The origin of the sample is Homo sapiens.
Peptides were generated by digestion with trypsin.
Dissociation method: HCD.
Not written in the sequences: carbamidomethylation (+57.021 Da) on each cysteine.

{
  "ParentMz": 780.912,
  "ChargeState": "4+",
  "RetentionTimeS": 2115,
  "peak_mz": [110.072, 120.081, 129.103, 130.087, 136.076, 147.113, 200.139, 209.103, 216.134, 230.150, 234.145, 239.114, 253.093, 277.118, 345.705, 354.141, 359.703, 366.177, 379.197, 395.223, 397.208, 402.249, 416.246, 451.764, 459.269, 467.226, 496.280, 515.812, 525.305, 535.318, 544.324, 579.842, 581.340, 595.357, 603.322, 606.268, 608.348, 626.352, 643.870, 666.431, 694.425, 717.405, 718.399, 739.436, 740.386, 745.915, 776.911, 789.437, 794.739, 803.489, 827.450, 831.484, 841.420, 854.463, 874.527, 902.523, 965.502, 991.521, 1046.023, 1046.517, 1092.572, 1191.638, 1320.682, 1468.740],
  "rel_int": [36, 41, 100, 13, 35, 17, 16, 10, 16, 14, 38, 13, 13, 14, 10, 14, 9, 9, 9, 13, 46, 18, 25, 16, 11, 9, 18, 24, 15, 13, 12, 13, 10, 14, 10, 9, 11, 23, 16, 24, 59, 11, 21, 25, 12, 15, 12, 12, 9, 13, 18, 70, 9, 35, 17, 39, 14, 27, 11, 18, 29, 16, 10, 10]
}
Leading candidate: IPERVVHAKGAGAFGYFEVTHDITKYSK [99%]
Molecular formula: C144H218N38O40
Theoretical neutral mass: 3119.6193 Da
Backbone bonds with an ion: 23 of 27
Taxon: Homo sapiens
Neutral mass: 3119.619 Da
Marked peaks:
110.072,Imm-H
120.081,Imm-F
129.103,y1-H2O
130.087,y1-NH3
136.076,Imm-Y
147.113,y1
200.139,AK internal
209.103,HA internal
216.134,y2-H2O
230.150,TK internal
234.145,y2
239.114,TH internal
253.093,HD internal
277.118,FE internal
354.141,THD internal
366.177,HDI internal
379.197,y3-H2O
397.208,y3
416.246,b7(2+)
451.764,b8(2+)
467.226,EVTH internal
515.812,b9(2+)
525.305,y4
535.318,b10-H2O(2+)
544.324,b10(2+)
579.842,b11(2+)
581.340,PERVV internal
595.357,b5
608.348,b12(2+)
626.352,y5
643.870,b13(2+)
666.431,a6
694.425,b6
717.405,b14(2+)
718.399,PERVVH internal
739.436,y6
745.915,b15(2+)
794.739,b22(3+)
803.489,a7
827.450,b16(2+)
831.484,b7
854.463,y7
874.527,a8
902.523,b8
965.502,b18(2+)
991.521,y8
1046.023,y19(2+)
1046.517,y19(2+)+i
1092.572,y9
1191.638,y10
1320.682,y11